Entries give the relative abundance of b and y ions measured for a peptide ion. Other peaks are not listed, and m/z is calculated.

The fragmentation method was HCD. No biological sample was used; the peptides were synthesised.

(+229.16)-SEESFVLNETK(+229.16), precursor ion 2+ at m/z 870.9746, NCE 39
317.2022 , 37 [b1]
376.2757 , 68 [y1]
446.2448 , 57 [b2]
477.3234 , 71 [y2]
575.2874 , 62 [b3]
606.3660 , 30 [y3]
662.3195 , 72 [b4]
720.4089 , 56 [y4]
809.3879 , 100 [b5]
833.4930 , 57 [y5]
908.4563 , 84 [b6]
932.5614 , 22 [y6]
1021.5403 , 35 [b7]
1079.6299 , 10 [y7]
1135.5833 , 20 [b8]
1166.6619 , 15 [y8]
1264.6259 , 18 [b9]
1295.7045 , 8 [y9]
1365.6736 , 5 [b10]
1424.7471 , 4 [y10]

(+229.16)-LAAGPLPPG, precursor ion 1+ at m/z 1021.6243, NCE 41
173.0921 , 41 [y2]
270.1448 , 41 [y3]
343.2543 , 75 [b1]
414.2914 , 88 [b2]
485.3285 , 61 [b3]
542.3500 , 100 [b4]
639.4027 , 10 [b5]
752.4868 , 6 [b6]

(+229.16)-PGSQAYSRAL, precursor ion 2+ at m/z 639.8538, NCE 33
132.1019 , 9 [y1]
203.1390 , 17 [y2]
384.2444 , 10 [b2]
446.2722 , 8 [y4]
471.2765 , 13 [b3]
538.7880 , 100 [b8^2+]
574.3065 , 34 [b9^2+]
599.3350 , 18 [b4]
609.3355 , 9 [y5]
670.3721 , 51 [b5]
680.3726 , 10 [y6]
808.4312 , 6 [y7]
833.4355 , 30 [b6]
895.4632 , 7 [y8]
920.4675 , 14 [b7]
952.4847 , 12 [y9]

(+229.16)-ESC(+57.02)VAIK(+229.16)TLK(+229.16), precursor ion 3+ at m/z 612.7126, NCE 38
359.2128 , 79 [b1]
376.2757 , 100 [y1]
446.2448 , 29 [b2]
474.3363 , 37 [y4^2+]
489.3598 , 40 [y2]
530.8784 , 37 [y5^2+]
566.3969 , 52 [y6^2+]
590.4075 , 79 [y3]
606.2755 , 53 [b3]
615.9311 , 24 [y7^2+]
623.8651 , 62 [b7^2+]
674.3890 , 35 [b8^2+]
695.9465 , 19 [y8^2+]
705.3439 , 35 [b4]
730.9310 , 34 [b9^2+]
739.4625 , 61 [y9^2+]
776.3810 , 59 [b5]
889.4651 , 25 [b6]
947.6653 , 20 [y4]
1060.7494 , 9 [y5]
1131.7865 , 9 [y6]

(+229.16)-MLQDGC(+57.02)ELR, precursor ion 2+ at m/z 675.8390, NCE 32
175.1190 , 34 [y1]
288.2030 , 57 [y2]
361.2107 , 31 [b1]
417.2456 , 2 [y3]
474.2948 , 19 [b2]
577.2762 , 1 [y4]
602.3533 , 16 [b3]
634.2977 , 100 [y5]
717.3802 , 79 [b4]
749.3246 , 10 [y6]
774.4017 , 13 [b5]
877.3832 , 14 [y7]
934.4324 , 16 [b6]
990.4673 , 30 [y8]
1063.4750 , 55 [b7]
1176.5591 , 16 [b8]